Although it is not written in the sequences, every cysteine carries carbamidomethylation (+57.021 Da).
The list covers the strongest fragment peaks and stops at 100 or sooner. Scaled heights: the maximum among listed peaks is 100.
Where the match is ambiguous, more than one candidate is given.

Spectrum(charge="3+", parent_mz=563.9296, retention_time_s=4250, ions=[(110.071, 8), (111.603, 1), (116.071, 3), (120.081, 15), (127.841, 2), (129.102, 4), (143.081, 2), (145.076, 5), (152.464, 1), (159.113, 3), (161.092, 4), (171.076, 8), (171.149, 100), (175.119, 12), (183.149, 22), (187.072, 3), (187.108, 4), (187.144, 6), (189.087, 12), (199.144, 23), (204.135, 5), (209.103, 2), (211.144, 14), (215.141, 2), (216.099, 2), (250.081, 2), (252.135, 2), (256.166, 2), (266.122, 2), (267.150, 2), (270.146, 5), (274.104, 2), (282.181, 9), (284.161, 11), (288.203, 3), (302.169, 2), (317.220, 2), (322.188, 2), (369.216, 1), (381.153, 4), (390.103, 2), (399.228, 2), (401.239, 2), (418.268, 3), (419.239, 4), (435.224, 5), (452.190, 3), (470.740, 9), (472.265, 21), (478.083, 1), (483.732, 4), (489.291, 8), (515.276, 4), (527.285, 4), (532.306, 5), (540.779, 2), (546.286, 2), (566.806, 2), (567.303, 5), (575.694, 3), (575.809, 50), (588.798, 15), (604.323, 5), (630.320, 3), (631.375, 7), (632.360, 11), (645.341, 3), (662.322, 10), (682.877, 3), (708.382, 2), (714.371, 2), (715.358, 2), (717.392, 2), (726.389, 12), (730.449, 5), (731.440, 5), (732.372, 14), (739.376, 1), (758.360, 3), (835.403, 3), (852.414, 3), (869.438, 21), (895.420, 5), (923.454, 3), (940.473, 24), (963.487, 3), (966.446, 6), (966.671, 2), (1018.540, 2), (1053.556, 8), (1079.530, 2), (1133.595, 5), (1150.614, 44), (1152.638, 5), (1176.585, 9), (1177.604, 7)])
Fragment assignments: 204.135 is y2 +GK | 317.220 is y3 +L | 159.113 is y3(2+) | 418.268 is y4 +T | 532.306 is y5 +N | 631.375 is y6 +V | 730.449 is y7 +V | 129.102 is y1-18 | 187.108 is y2-17 | 401.239 is y4-17 | 171.076 is a2
Sequence: [Gln->pyro-Glu]-QSSGENCDVVVNTLGK 90%
Precursor mass error: -0.4 ppm; Explained intensity: 7%; Cleavages seen: 6 of 15; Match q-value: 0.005; Source protein: Polymeric immunoglobulin receptor (PIGR, P01833); Position in protein: 273-288; Measured neutral mass: 1688.767 Da; Order not shown by the fragments: Q1-V9, G15-K16

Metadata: In terms of species, the sample is from Homo sapiens. Sample conditions: material: urine; method: Orbitrap Exploris 480, FAIMS 3 compensation voltages, 180 min gradient. Peptides were produced with trypsin as the protease. Note that fragmentation was by HCD.